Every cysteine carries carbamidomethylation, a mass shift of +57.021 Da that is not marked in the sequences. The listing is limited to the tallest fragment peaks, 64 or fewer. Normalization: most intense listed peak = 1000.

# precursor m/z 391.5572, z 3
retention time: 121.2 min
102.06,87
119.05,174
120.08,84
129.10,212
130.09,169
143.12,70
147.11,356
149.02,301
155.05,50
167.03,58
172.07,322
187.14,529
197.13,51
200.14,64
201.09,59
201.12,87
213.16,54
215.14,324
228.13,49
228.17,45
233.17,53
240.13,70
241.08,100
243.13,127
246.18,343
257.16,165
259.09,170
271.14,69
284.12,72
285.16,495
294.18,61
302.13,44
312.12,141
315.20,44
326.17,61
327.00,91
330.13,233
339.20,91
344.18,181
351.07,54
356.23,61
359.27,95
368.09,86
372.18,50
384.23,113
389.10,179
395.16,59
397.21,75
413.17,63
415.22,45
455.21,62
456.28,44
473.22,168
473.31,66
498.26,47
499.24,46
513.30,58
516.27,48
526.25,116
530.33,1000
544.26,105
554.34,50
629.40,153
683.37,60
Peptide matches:
1. TLEEAVGNIVK, almost certain, 99%
Mods: none; Matched intensity: 73%; Measured neutral mass: 1171.650 Da; Stretches of unproven order: T1-L2
Annotated peaks: 530.33 = y5; 187.14 = a2; 285.16 = GNI internal; 147.11 = y1; 246.18 = y2; 215.14 = b2; 172.07 = GN internal; 330.13 = EEA internal; 129.10 = y1-H2O; 344.18 = b3; 259.09 = EE internal; 130.09 = y1-NH3; 473.22 = b4; 629.40 = y6; 312.12 = EEA-H2O internal; 243.13 = LE internal; 526.25 = b5-H2O; 384.23 = VGNI internal; 544.26 = b5; 241.08 = EE-H2O internal; 359.27 = y3; 102.06 = immonium E; 271.14 = VGN internal; 473.31 = y4; 200.14 = NI-CO internal; 455.21 = b4-H2O; 326.17 = b3-H2O; 201.09 = EA internal; 513.30 = y5-NH3; 213.16 = IV internal; 197.13 = b2-H2O; 372.18 = LEE internal; 228.13 = NI internal; 516.27 = a5; 228.17 = y2-H2O; 456.28 = y4-NH3; 315.20 = y6++

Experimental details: Species sampled: Homo sapiens. Experimental condition: material: colorectal tissue, microdissected cells (FFPE); clinical group: adenoma. Digestion protease: trypsin. The data were collected using HCD fragmentation.